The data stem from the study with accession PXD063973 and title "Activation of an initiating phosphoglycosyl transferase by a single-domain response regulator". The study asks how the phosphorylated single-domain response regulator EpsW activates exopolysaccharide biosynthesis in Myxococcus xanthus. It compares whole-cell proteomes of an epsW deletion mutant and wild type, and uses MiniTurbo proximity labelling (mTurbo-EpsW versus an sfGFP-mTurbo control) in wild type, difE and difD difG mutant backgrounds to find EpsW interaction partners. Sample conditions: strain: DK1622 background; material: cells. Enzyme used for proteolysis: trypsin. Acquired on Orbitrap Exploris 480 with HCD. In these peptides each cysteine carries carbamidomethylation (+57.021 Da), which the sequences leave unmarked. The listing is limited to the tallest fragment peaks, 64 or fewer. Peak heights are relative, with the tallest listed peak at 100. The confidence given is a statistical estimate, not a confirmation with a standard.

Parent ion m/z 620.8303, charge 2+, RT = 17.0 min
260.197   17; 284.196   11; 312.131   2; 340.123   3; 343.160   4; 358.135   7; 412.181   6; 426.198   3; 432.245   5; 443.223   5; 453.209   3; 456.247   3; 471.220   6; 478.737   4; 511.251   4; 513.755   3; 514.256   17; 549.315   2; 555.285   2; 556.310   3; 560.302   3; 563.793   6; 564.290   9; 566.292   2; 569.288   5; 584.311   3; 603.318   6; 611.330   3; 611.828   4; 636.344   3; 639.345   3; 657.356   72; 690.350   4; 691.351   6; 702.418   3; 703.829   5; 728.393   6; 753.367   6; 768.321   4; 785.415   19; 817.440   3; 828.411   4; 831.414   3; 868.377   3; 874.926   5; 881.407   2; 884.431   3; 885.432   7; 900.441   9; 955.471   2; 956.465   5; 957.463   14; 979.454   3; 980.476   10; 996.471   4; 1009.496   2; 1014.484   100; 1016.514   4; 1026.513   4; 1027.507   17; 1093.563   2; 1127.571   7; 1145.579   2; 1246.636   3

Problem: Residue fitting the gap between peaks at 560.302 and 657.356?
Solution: Gap of 97.054 observed, consistent with residue mass 97.053 for proline (P).

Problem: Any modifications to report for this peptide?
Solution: Negative.

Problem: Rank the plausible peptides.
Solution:
1. LLGGDGAPGAGEVK, 99%

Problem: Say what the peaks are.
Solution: b3 at 284.196, internal LGGD at 343.160, internal PGAGE at 412.181, y4 at 432.245, b5 at 456.247, internal PGAGEV at 511.251, y13-H2O²⁺ at 555.285, y6 at 560.302, y13²⁺ at 564.290, b7-H2O at 566.292, prec-H2O²⁺ at 611.828, y7-H2O at 639.345, y7 at 657.356, y8 at 728.393, y9 at 785.415, y10 at 900.441, y11 at 957.463, y12-H2O at 996.471, y12 at 1014.484, y13 at 1127.571
Further peaks fit a co-eluting peptide: LVAAGHSPMDLK/2 at m/z 619.83, with y2 at 260.197, b6 at 549.315, y5 at 603.318, b7 at 636.344, y6 at 690.350, y8 at 884.431, y9 at 955.471